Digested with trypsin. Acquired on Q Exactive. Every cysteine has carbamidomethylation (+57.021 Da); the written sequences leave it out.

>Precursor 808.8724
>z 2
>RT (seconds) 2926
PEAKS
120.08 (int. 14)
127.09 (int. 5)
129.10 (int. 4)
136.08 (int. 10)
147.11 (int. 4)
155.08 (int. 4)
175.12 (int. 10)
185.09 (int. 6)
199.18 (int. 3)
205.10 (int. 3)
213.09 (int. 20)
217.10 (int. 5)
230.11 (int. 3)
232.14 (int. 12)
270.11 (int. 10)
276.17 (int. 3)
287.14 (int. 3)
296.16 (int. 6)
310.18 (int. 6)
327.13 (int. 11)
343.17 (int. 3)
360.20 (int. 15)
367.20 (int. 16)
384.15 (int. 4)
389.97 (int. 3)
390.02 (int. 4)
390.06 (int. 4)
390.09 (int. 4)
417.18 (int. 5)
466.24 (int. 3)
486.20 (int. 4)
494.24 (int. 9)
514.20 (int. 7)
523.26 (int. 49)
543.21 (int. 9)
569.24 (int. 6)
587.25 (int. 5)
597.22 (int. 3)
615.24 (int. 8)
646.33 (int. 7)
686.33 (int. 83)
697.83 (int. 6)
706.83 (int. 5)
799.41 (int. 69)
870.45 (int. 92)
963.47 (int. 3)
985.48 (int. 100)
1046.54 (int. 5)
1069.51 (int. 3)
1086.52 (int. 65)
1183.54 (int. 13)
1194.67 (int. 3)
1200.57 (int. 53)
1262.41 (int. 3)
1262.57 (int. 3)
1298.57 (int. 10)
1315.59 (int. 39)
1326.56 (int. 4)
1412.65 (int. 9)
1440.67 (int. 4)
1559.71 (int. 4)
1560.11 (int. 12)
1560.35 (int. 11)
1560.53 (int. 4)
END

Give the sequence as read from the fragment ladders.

A precursor at m/z 808.8724 with charge 2+ means a neutral mass of 1615.730 Da.

Beginning at water plus a proton (19.018), read the y ions from the C-terminus:
y1 175.12: +156.10 = R
y2 232.14: +57.02 = G
y3 360.20: +128.06 = Q
y4 523.26: +163.06 = Y
y5 686.33: +163.07 = Y
y6 799.41: +113.08 = L/I
y7 870.45: +71.04 = A
y8 985.48: +115.03 = D
y9 1086.52: +101.04 = T
y10 1200.57: +114.05 = N
y11 1315.59: +115.02 = D
y12 1412.65: +97.06 = P
From the last y ion to the whole peptide (MH+): 204.09 = possibly F + G

Stepping through the b ions from the N-terminus, beginning from a proton (1.007):
b2 205.10: +204.09 = possibly F + G
b4 417.18: +212.08 = possibly D + P

Putting the steps together: <gap 204.09>PDNTDALYYQGR. This is not a full sequence. L stands for leucine or isoleucine, which have the same mass.

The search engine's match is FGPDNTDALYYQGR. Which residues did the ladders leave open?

The gap of 204.09 is FG, calculated 204.090.
Peptide mass: 1615.727 Da (calculated).

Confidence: confident
Fragment ions: 985.48 y8, 870.45 y7, 686.33 y5, 799.41 y6, 1086.52 y9, 1200.57 y10, 523.26 y4, 1315.59 y11, 213.09 internal-PD, 360.20 y3, 120.08 imm(F), 1183.54 y10-NH3, 232.14 y2, 327.13 internal-PDN, 136.08 imm(Y), 1298.57 y11-NH3, 270.11 internal-GPD, 175.12 y1, 543.21 internal-PDNTD, 1412.65 y12, 615.24 b6-NH3, 514.20 b5-NH3, 697.83 y12-H2O(2+), 185.09 internal-PD-CO, 127.09 internal-GP-CO, 417.18 b4, 706.83 y12(2+), 384.15 internal-GPDN, 155.08 internal-GP, 343.17 y3-NH3, 205.10 b2